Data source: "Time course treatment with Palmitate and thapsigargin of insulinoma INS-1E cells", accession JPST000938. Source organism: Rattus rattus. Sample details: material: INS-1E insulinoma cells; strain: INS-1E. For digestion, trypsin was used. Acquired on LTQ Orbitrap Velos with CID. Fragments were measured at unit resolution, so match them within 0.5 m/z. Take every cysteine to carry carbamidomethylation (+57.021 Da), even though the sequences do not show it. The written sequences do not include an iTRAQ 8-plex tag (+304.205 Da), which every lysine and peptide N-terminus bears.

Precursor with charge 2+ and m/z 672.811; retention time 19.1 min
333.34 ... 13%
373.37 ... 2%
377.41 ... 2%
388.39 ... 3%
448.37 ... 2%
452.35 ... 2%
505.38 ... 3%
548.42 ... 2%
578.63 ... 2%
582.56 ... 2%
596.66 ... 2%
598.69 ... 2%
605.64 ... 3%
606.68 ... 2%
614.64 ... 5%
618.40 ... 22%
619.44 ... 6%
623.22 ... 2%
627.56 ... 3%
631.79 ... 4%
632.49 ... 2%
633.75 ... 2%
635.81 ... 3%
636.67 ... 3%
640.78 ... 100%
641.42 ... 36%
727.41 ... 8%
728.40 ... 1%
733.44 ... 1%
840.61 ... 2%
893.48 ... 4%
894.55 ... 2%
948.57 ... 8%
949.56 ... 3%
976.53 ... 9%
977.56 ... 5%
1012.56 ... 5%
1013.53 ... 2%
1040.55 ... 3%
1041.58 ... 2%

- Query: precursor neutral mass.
  1343.607 Da, found by subtracting 1.00728 from the m/z and multiplying the difference by 2.

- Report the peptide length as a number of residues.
  It contains 9 residues.

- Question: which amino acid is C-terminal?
  R (arginine).

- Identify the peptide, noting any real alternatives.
  M[Oxidation]CDIGDASR
Probability correct: 99%

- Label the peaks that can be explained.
  y3 at 333.34, b1 at 452.35, y5 at 505.38, y6 at 618.40, y6 isotope at 619.44, b3 at 727.41, b3 isotope at 728.40, y8 at 893.48, y8 isotope at 894.55, b6 at 1012.56, b6 isotope at 1013.53

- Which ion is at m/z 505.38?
  The ion y5 gives the peak at m/z 505.38; it corresponds to the last 5 residues (GDASR), charge 1+.